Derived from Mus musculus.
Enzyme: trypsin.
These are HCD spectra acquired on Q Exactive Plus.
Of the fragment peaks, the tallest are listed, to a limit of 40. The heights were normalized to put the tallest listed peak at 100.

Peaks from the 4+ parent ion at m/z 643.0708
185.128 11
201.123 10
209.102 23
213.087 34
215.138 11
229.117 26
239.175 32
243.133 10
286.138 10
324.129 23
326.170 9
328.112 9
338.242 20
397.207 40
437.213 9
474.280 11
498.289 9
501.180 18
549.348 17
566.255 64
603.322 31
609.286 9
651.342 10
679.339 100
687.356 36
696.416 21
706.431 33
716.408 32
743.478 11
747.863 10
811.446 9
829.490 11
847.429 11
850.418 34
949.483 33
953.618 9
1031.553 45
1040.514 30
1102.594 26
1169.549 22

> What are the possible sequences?
* AHDLELPALDPDLENDDFFVRK, 99%

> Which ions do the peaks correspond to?
  209.102 b(2)
  324.129 b(3)
  326.170 int. LDP
  328.112 int. DPD
  397.207 int. PALD
  437.213 b(4)
  549.348 y(4)
  566.255 b(5)
  609.286 int. PALDPD
  651.342 a(6)
  679.339 b(6)
  696.416 y(5)
  747.863 y(12)++
  811.446 y(6)
  847.429 b(8)
  1040.514 y(8)
  1169.549 y(9)

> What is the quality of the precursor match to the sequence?
theoretical_mz=643.0697; error=+1.7 ppm.

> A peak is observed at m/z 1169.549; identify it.
Peak m/z 1169.549 -> y(9): the last 9 residues (ENDDFFVRK), charge 1+.

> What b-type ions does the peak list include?
b2, b3, b4, b5, b6 and b8.

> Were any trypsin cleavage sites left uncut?
Missed cleavages: 1; C-terminal to R21.